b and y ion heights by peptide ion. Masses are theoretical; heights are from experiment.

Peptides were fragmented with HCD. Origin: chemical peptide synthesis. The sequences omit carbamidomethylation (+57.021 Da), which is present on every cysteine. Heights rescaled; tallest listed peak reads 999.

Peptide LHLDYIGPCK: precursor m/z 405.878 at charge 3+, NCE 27
peak 147.113 40 y1, peak 202.602 90 y3^2, peak 231.112 90 y4^2, peak 251.150 210 b2, peak 287.655 10 y5^2
peak 307.143 140 y2, peak 364.234 60 b3, peak 369.186 30 y6^2, peak 404.196 240 y3, peak 461.218 999 y4
peak 479.261 290 b4, peak 574.302 40 y5, peak 642.325 549 b5

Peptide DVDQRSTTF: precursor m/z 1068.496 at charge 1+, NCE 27
peak 611.315 20 y5, peak 614.289 70 b5, peak 701.321 20 b6, peak 739.373 999 y6, peak 802.369 20 b7
peak 854.400 20 y7, peak 903.417 40 b8, peak 953.469 250 y8

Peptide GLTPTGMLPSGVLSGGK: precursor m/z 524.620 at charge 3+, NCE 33
peak 147.113 573 y1, peak 171.113 64 b2, peak 204.134 236 y2, peak 261.156 999 y3, peak 272.160 80 b3
peak 461.272 508 y5, peak 704.394 91 y8, peak 771.407 223 b8, peak 801.446 803 y9, peak 1012.513 140 b11

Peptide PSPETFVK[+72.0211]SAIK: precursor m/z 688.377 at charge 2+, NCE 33
peak 147.113 422 y1, peak 185.092 448 b2, peak 260.197 206 y2, peak 331.234 48 y3, peak 411.187 60 b4
peak 418.266 260 y4, peak 596.335 800 y10^2, peak 618.382 420 y5, peak 639.851 84 y11^2, peak 717.451 381 y6
peak 758.372 40 b7, peak 864.519 483 y7, peak 965.567 999 y8, peak 1094.609 464 y9, peak 1191.662 683 y10
peak 1278.694 238 y11

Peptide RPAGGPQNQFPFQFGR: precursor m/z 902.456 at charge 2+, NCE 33
peak 175.119 664 y1, peak 232.140 140 y2, peak 254.161 116 b2, peak 379.209 155 y3, peak 389.701 78 b8^2
peak 439.241 100 b5, peak 453.731 137 b9^2, peak 507.267 93 y4, peak 527.265 149 b10^2, peak 649.325 113 b12^2
peak 664.353 230 b7, peak 751.389 491 y6, peak 898.457 339 y7, peak 906.454 244 b9, peak 1026.516 416 y8
peak 1053.522 999 b10, peak 1297.644 145 b12, peak 1425.702 254 b13, peak 1479.713 228 y13, peak 1550.750 171 y14
peak 1629.792 141 b15, peak 1647.803 512 y15

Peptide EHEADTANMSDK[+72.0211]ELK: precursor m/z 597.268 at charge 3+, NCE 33
peak 147.113 290 y1, peak 260.197 177 y2, peak 267.109 233 b2, peak 342.135 45 b6^2, peak 389.239 90 y3
peak 396.151 159 b3, peak 396.211 23 y6^2, peak 434.675 26 b8^2, peak 467.188 94 b4, peak 554.271 47 y9^2
peak 582.215 153 b5, peak 589.356 245 y4, peak 683.263 360 b6, peak 704.383 465 y5, peak 754.300 246 b7
peak 791.415 999 y6, peak 868.343 348 b8, peak 922.455 324 y7, peak 1036.498 212 y8, peak 1201.443 38 b11

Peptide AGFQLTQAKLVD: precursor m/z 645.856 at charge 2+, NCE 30
peak 129.066 50 b2, peak 134.045 70 y1, peak 233.113 320 y2, peak 276.134 729 b3, peak 404.193 360 b4
peak 473.261 170 b9^2, peak 474.292 320 y4, peak 517.277 310 b5, peak 529.803 140 b10^2, peak 545.329 220 y5
peak 610.338 40 y11^2, peak 618.325 130 b6, peak 673.388 190 y6, peak 746.383 110 b7, peak 774.436 589 y7
peak 817.420 230 b8, peak 887.520 410 y8, peak 945.515 220 b9, peak 1015.578 999 y9, peak 1058.599 490 b10